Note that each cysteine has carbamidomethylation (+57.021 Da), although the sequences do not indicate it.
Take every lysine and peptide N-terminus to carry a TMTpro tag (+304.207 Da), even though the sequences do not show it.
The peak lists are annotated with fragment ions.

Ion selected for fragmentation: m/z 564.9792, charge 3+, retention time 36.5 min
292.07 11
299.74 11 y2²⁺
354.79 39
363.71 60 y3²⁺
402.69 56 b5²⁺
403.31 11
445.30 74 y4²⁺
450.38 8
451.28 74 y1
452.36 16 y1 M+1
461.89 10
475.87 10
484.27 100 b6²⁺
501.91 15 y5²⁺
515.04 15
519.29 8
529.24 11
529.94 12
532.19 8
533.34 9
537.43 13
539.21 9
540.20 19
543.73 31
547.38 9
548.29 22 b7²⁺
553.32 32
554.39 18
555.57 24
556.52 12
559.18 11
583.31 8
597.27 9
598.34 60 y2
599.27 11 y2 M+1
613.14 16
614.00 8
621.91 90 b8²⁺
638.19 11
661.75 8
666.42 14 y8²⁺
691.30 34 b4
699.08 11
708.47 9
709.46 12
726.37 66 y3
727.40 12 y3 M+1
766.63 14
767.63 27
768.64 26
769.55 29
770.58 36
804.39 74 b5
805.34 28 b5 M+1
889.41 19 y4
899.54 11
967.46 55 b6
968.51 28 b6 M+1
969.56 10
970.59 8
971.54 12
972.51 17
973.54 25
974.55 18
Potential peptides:
* GTNNLYQM(ox)K (prob. 99%)
Modified residues: oxidation on M8 | Calculated monoisotopic mass: 1691.9162 Da | Precursor error: -0.2 ppm | Bond coverage: 6 of 8 | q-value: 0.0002 | Stretches of unproven order: T2-N4

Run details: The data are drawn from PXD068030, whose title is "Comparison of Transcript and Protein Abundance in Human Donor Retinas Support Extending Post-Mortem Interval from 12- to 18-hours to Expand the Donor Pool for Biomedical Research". This sample is of Homo sapiens origin. The digesting enzyme was trypsin. The instrument in this experiment was Orbitrap Eclipse; ions were fragmented by CID. Fragments were measured at unit resolution, so match them within 0.5 m/z.